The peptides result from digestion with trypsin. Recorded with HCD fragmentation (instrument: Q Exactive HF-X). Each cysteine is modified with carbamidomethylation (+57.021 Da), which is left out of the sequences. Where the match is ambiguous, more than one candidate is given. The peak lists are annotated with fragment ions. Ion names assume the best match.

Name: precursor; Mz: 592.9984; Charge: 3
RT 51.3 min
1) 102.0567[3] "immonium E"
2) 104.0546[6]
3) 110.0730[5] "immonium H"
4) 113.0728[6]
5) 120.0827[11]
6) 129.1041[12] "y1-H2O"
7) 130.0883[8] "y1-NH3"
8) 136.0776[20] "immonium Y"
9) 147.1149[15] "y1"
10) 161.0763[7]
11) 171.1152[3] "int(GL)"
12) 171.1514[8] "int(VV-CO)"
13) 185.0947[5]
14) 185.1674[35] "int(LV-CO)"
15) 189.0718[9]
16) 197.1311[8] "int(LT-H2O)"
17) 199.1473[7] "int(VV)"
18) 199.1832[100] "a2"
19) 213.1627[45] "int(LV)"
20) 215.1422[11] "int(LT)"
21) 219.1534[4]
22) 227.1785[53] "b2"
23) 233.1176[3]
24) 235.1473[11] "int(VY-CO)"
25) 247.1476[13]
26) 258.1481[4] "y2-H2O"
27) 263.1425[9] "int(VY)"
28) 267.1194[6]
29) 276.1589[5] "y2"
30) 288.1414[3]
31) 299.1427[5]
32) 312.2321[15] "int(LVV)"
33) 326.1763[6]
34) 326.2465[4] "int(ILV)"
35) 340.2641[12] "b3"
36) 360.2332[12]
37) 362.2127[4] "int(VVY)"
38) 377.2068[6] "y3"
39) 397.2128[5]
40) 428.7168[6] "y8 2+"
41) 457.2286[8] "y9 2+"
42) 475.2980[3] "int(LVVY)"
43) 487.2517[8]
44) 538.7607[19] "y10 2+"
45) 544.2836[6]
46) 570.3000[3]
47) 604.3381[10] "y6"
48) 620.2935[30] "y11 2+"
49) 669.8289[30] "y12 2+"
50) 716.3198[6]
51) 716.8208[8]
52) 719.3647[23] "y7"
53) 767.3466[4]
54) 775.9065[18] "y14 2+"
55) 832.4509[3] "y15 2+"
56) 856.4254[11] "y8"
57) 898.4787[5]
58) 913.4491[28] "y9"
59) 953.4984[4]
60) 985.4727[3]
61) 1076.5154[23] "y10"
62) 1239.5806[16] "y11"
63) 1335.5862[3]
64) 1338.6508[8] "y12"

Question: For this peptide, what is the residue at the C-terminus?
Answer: Lysine, i.e. K.

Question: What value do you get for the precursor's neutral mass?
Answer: 1775.973 Da; that is (m/z − 1.00728) times 3.

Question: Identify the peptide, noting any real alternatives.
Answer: LILVVYYGHDGGLTEK, probability 0.99

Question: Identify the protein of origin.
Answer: SAM-dependent methyltransferase (MX635_13475, A0AAW8RG03, Carnobacterium divergens), residues 134 to 149 (other genes whose proteins hold it: 1).

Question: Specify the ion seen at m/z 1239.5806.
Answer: Peak m/z 1239.5806 -> y11: the last 11 residues (YYGHDGGLTEK), charge 1+.

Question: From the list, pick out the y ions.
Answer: y1, y2, y3, y6, y7, y8, y9, y10, y11, y12, y14 and y15.

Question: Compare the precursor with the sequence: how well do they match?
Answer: The m/z should be 592.9892 in theory, so the error is +15.5 ppm.